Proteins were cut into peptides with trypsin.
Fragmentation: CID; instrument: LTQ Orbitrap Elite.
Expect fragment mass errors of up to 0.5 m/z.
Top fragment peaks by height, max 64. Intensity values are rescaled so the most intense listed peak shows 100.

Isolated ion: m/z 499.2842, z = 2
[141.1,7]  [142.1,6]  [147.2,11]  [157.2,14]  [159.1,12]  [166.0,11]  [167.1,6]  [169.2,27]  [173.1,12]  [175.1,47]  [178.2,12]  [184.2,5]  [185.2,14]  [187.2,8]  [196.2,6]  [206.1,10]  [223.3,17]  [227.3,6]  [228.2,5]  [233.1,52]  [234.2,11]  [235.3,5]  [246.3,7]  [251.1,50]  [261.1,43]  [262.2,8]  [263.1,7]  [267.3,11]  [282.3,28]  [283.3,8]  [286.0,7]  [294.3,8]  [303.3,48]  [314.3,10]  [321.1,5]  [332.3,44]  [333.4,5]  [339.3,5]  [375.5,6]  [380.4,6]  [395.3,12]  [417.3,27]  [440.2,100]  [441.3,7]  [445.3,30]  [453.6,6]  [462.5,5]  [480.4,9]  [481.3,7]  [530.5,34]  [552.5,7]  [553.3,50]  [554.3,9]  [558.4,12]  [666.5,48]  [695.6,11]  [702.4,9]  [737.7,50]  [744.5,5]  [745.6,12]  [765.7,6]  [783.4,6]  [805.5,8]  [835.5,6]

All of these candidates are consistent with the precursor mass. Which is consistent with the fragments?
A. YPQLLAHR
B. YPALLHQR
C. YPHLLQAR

Pick B, YPALLHQR. For the b and y ions, the match counts are 4 for A, 12 for B and 5 for C.

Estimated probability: 0.99
Annotation: 157.2 -> y1-H2O+, 175.1 -> y1+, 233.1 -> a2+, 261.1 -> b2+, 303.3 -> y2+, 314.3 -> b3-H2O+, 332.3 -> b3+, 440.2 -> y3+, 441.3 -> y3+ iso1, 445.3 -> b4+, 553.3 -> y4+, 554.3 -> y4+ iso1, 558.4 -> b5+, 666.5 -> y5+, 695.6 -> b6+, 737.7 -> y6+, 805.5 -> b7-H2O+